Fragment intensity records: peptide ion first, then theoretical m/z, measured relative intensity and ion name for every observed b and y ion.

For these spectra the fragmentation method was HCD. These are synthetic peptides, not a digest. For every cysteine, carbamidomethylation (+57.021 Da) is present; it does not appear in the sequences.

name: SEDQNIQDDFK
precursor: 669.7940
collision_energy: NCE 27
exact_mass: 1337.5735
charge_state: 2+
MZ: [147.113, 217.082, 294.181, 332.109, 383.193, 409.208, 440.214, 460.167, 504.243, 524.235, 561.757, 574.210, 652.294, 687.294, 765.378, 815.353, 879.421, 930.380, 1007.479, 1045.407, 1122.506, 1192.475, 1251.549]
int: [17.0, 82.8, 43.1, 30.5, 0.6, 20.0, 0.7, 12.9, 4.6, 49.7, 10.7, 17.3, 100.0, 18.3, 45.0, 1.9, 61.6, 0.8, 14.4, 1.6, 57.7, 0.9, 0.6]
label: ["y1", "b2", "y2", "b3", "y6++", "y3", "y7++", "b4", "y8++", "y4", "y9++", "b5", "y5", "b6", "y6", "b7", "y7", "b8", "y8", "b9", "y9", "b10", "y10"]

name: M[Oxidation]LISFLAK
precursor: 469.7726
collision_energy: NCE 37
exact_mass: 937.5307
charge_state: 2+
MZ: [147.113, 218.150, 261.127, 331.234, 374.211, 478.302, 565.334, 678.419, 791.503]
int: [76.9, 100.0, 34.2, 51.7, 26.0, 29.5, 83.7, 60.1, 11.2]
label: ["y1", "y2", "b2", "y3", "b3", "y4", "y5", "y6", "y7"]

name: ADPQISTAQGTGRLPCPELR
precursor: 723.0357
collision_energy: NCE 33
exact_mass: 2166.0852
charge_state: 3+
MZ: [175.119, 187.071, 288.203, 412.183, 525.267, 628.332, 692.362, 727.880, 771.382, 778.404, 821.920, 878.462, 942.491, 991.018]
int: [11.1, 2.6, 13.0, 3.2, 2.8, 6.2, 10.2, 12.2, 6.7, 19.5, 100.0, 80.4, 24.2, 16.1]
label: ["y1", "b2", "y2", "b4", "b5", "y11++", "y12++", "y13++", "y6", "y14++", "y15++", "y16++", "y17++", "y18++"]

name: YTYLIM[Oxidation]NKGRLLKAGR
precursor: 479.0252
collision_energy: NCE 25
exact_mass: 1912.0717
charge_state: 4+
MZ: [175.119, 265.118, 420.584, 435.785, 458.278, 495.973, 550.328, 556.854, 584.010, 630.372, 686.914, 743.456]
int: [1.6, 13.8, 2.0, 1.4, 9.9, 20.1, 100.0, 1.8, 45.9, 3.3, 4.7, 3.0]
label: ["y1", "b2", "y11+++", "y8++", "y12+++", "y13+++", "y14+++", "y10++", "y15+++", "y11++", "y12++", "y13++"]

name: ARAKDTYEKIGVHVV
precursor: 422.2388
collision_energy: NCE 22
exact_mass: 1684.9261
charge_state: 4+
MZ: [118.086, 214.142, 217.155, 228.146, 271.656, 299.183, 312.197, 322.180, 354.214, 355.189, 376.245, 382.217, 392.884, 403.711, 411.891, 420.559, 427.278, 440.766, 444.914, 453.282, 468.233, 490.600, 510.303, 522.298, 523.623, 532.280, 542.305, 572.822, 623.388, 630.335, 735.397, 751.482, 806.416, 935.458]
int: [8.5, 1.2, 7.2, 1.0, 8.8, 1.0, 7.1, 2.1, 1.6, 1.4, 1.2, 1.0, 10.8, 2.4, 0.9, 1.3, 3.9, 1.5, 0.9, 1.0, 3.8, 100.0, 13.9, 5.6, 33.1, 19.2, 1.8, 4.0, 2.6, 2.6, 3.1, 0.5, 0.5, 1.6]
label: ["y1", "b4++", "y2", "b2", "b5++", "b3", "y6++", "b6++", "y3", "b9+++", "y7++", "y10+++", "b10+++", "b7++", "b11+++", "y11+++", "b4", "y8++", "b12+++", "y4", "b8++", "b13+++", "y5", "y9++", "b14+++", "b9++", "b5", "y10++", "y6", "y11++", "b13++", "y7", "b7", "b8"]

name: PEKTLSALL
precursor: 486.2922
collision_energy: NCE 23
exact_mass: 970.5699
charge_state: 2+
MZ: [132.102, 227.103, 245.186, 316.223, 328.684, 355.198, 364.203, 403.255, 420.745, 456.245, 516.339, 569.329, 617.387, 656.361, 727.398, 745.482, 840.483, 874.524]
int: [18.0, 6.8, 20.2, 1.5, 0.8, 9.4, 13.3, 3.2, 100.0, 2.6, 0.4, 5.9, 0.8, 6.5, 35.2, 10.5, 25.7, 7.5]
label: ["y1", "b2", "y2", "y3", "b6++", "b3", "b7++", "y4", "b8++", "b4", "y5", "b5", "y6", "b6", "b7", "y7", "b8", "y8"]

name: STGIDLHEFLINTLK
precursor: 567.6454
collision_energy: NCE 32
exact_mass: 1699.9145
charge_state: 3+
MZ: [147.113, 189.087, 260.197, 361.245, 475.287, 557.816, 588.372, 614.358, 671.872, 701.456, 728.414, 756.925, 807.448, 848.524, 977.567, 1114.625]
int: [27.0, 37.0, 12.2, 8.2, 22.2, 30.4, 18.5, 16.9, 35.4, 13.1, 17.2, 100.0, 15.9, 20.9, 28.7, 15.5]
label: ["y1", "b2", "y2", "y3", "y4", "y9++", "y5", "y10++", "y11++", "y6", "y12++", "y13++", "y14++", "y7", "y8", "y9"]

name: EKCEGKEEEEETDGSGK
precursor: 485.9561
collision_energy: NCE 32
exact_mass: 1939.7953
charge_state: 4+
MZ: [147.113, 204.134, 258.145, 282.635, 291.166, 348.188, 418.175, 463.215, 547.218, 560.235, 564.262, 604.240, 624.756, 689.277, 693.305]
int: [16.5, 42.2, 5.6, 9.4, 23.5, 100.0, 7.6, 85.6, 4.5, 21.1, 85.8, 6.5, 30.2, 8.8, 17.1]
label: ["y1", "y2", "b2", "y6++", "y3", "y4", "b3", "y5", "b4", "b9++", "y6", "b5", "b10++", "b11++", "y7"]

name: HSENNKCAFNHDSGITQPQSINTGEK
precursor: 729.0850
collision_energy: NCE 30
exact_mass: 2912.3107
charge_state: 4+
MZ: [147.113, 225.098, 333.177, 434.225, 487.251, 533.552, 548.267, 582.227, 604.929, 647.615, 661.352, 670.283, 710.322, 727.797, 748.384, 771.313, 787.886, 799.824, 856.366, 876.442, 906.890, 970.919, 973.495]
int: [6.8, 7.2, 1.8, 6.5, 77.1, 13.3, 17.5, 3.5, 10.7, 13.5, 8.4, 3.4, 9.4, 10.5, 57.2, 6.1, 6.1, 27.4, 31.0, 12.6, 18.0, 34.3, 100.0]
label: ["y1", "b2", "y3", "y4", "y9++", "b14+++", "y5", "b5", "b16+++", "b17+++", "y6", "b11++", "b6", "b12++", "y7", "b13++", "y15++", "b14++", "b15++", "y8", "b16++", "b17++", "y9"]